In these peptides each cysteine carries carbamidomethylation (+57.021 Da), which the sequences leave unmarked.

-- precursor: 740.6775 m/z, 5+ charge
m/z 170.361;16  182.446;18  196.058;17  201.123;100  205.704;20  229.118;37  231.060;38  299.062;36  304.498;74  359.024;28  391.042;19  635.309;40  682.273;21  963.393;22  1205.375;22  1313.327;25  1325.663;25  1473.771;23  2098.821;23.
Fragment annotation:
- y11^2, 635.309
- b2, 229.118
- a2, 201.123
Plausible peptides:
1. DLDEM[Oxidation]DDDDDDDDVGDHDDDHPGM[Oxidation]EVVLHEDK	0.60

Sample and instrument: Species sampled: Homo sapiens. Conditions of this sample: material: cells; extract: streptavidin pull-down of biotinylated proteins. The proteins underwent trypsin digestion. Recorded on Q Exactive HF. Fragments with a clear isotope pattern were recalculated as singly charged ions.